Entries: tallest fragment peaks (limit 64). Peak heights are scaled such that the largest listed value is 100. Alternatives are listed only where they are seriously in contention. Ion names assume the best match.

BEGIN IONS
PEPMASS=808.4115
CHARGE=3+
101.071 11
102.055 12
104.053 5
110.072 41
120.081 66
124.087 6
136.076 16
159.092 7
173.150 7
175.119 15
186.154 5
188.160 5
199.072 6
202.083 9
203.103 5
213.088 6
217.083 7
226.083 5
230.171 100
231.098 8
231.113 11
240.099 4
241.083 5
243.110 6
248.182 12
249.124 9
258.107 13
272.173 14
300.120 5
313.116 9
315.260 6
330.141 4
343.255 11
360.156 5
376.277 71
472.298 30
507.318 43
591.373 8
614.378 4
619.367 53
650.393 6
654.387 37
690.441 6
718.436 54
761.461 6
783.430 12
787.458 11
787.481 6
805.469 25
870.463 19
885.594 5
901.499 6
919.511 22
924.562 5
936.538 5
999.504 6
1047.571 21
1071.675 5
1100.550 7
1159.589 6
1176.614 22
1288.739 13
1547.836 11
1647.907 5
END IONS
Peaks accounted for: 376.277 y_1 +K[+229.1629], 507.318 y_2 +M, 654.387 y_3 +F, 783.430 y_4 +E, 870.463 y_5 +S, 999.504 y_6 +E, 1100.550 y_7 +T, 343.255 b_1 +[+229.1629]-L, 472.298 b_2 +E, 619.367 b_3 +F, 718.436 b_4 +V, 805.469 b_5 +S, 919.511 b_6 +N, 1047.571 b_7 +Q, 1176.614 b_8 +E, 787.458 b_5-H2O, 901.499 b_6-H2O, 1159.589 b_8-NH3, 315.260 a_1, 591.373 a_3, 690.441 a_4, 199.072 int ES-H2O, 202.083 int SN, 203.103 int TE-CO, 213.088 int TE-H2O, 217.083 int ES, 231.098 int TE, 231.113 int FT-H2O, 240.099 int QE-H2O, 243.110 int NQ, 249.124 int FT, 258.107 int QE, 330.141 int SNQ, 101.071 imm Q, 102.055 imm E, 104.053 imm M, 120.081 imm F, 230.171 intact tag
Suggested sequence: [+229.1629]-LEFVSNQEFTESEFMK[+229.1629] (almost certain)
Modified residues: a TMT 6/10/11-plex tag on the N-terminus and a TMT 6/10/11-plex tag on K16; Calculated mass: 2422.2132 Da; Intensity explained: 77%; Bond coverage: 15 of 15; Protein match: RNA polymerase-associated protein RTF1 homolog (RTF1, Q92541); Residues: 439-454; Organism: Homo sapiens; Order not shown by the fragments: none

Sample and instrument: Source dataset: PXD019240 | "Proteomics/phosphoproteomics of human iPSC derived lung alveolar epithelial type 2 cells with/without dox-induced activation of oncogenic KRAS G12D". The sample derives from Homo sapiens. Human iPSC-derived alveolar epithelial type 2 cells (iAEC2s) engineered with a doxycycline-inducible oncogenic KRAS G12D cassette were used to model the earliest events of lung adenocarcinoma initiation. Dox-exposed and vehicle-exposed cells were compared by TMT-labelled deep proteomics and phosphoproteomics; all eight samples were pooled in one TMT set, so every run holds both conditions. Recorded for this sample: strain: iPSC line with NKX2-1 GFP and SFTPC tdTomato reporters; material: iPSC-derived alveolar epithelial type 2 cells; genotype: doxycycline-inducible KRAS G12D in AAVS1; extract: whole proteome; tmt mix: doxycycline vs vehicle. Proteins were proteolysed with trypsin. Tandem mass spectra were obtained on Q Exactive HF-X. Fragment m/z values are singly charged equivalents where a charge could be assigned, and as recorded otherwise.